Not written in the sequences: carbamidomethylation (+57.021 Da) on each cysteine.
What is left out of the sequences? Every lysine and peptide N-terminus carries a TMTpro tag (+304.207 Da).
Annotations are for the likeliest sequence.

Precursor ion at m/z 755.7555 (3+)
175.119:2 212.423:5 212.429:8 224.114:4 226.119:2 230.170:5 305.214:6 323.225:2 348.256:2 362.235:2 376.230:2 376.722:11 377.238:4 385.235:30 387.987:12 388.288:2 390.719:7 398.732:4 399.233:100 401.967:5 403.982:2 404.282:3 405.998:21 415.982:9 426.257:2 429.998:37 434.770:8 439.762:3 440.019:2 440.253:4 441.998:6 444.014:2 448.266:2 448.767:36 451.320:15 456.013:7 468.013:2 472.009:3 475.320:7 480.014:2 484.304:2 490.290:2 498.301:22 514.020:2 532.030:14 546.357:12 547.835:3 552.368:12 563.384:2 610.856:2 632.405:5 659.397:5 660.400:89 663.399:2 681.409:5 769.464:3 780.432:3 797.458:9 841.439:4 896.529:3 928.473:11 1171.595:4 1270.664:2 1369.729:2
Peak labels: y1 at 451.320; y2 at 552.368; y3 at 681.409; y4 at 841.439; y5 at 928.473; y8 at 1171.595; y9 at 1270.664; y10 at 1369.729; b1 at 362.235; b2 at 475.320; b3 at 546.357; b4 at 660.400; b5 at 797.458; b5^2+ at 399.233; b6 at 896.529; b6^2+ at 448.767; b7^2+ at 498.301; b8^2+ at 547.835; y3-H2O at 663.399; b5-NH3 at 780.432; b5-NH3^2+ at 390.719; b6-H2O^2+ at 439.762; b6-NH3^2+ at 440.253; b10-H2O^2+ at 610.856; a4 at 632.405; a5 at 769.464; cleaved tag at 305.214
Possible sequences:
1. GLANHVVVGSVSCETK: 99%
Monoisotopic mass: 2264.2444 Da; Share of listed intensity explained: 61%; Cleavages seen: 13 of 15; Taxon: Rattus norvegicus; Precursor neutral mass: 2264.245 Da

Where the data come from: Sample source (organism): Rattus norvegicus. Sample conditions: material: whole brain. Cleaved with trypsin. The measurements used Orbitrap Fusion as the mass spectrometer and HCD for fragmentation.